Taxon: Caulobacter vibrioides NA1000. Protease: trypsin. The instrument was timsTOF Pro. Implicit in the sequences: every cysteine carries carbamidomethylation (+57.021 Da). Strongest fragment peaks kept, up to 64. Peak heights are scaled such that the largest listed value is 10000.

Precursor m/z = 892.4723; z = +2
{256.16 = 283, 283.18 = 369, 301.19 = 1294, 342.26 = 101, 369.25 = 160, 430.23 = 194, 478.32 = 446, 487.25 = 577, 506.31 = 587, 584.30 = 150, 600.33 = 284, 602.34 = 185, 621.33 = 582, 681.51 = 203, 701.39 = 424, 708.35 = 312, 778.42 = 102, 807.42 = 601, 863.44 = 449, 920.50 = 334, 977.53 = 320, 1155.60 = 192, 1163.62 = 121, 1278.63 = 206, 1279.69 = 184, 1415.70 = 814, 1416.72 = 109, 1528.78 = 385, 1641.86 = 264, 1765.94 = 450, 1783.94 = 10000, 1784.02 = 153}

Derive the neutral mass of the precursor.
Result 1782.930 Da; calc: (m/z − 1.00728) × 2.

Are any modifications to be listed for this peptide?
No, there is none to report.

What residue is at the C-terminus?
Lysine, written K.

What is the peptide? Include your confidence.
AAIIHDWLYTIGEPGK
Match confidence: very high

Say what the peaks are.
{"precursor": 1783.94, "y3": 301.19, "y12": 1415.70, "b7": 807.42, "b5": 506.31, "b6": 621.33, "y5": 487.25, "a5": 478.32, "y7": 701.39, "y13": 1528.78, "y3-H2O": 283.18, "b8": 920.50, "y9": 977.53, "y12++": 708.35, "y6": 600.33, "b3": 256.16, "y14": 1641.86, "y11": 1278.63, "y4": 430.23, "b11-H2O": 1279.69, "b4": 369.25, "y10": 1163.62}

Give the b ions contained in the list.
b3, b4, b5, b6, b7 and b8.

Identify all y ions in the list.
y3, y4, y5, y6, y7, y9, y10, y11, y12, y13 and y14.

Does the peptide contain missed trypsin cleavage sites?
It has none.